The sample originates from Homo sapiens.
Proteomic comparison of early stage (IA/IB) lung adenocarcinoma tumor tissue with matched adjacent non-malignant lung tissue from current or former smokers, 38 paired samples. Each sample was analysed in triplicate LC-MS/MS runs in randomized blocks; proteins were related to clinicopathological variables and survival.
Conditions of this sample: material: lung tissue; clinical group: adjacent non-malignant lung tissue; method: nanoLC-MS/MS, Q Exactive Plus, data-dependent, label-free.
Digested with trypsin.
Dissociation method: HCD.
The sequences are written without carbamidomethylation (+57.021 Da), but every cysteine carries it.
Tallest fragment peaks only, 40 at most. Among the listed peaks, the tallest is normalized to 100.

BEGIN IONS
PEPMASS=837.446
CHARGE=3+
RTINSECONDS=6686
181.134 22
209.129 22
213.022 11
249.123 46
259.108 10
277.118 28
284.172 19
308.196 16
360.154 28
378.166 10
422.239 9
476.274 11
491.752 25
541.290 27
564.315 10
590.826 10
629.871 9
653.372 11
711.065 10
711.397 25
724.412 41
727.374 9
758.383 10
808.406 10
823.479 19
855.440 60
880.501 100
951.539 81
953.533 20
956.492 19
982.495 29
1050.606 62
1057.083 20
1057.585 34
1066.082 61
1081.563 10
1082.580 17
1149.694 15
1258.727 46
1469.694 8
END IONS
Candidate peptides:
- EFTPPVQAAYQ(+0.98)KVVAGVANALAHK: unlikely, 35%
- EFTPPVQ(+0.98)AAYQKVVAGVANALAHK: unlikely, 35%
- EFTPPVQAAYQKVVAGVANALAHK at M+1: unlikely, 20%
Precursor neutral mass: 2509.316 Da
Interpreted peaks (first sequence):
- y9, 880.501
- y10, 951.539
- y11, 1050.606
- a2, 249.123
- y7, 724.412
- b2, 277.118
- b3-18, 360.154
- y8, 823.479
- y2, 284.172
- y10^2, 476.274
- y6, 653.372
- int PPVQAA, 564.315
- b3, 378.166
- b2-18, 259.108
- int PPVQ, 422.239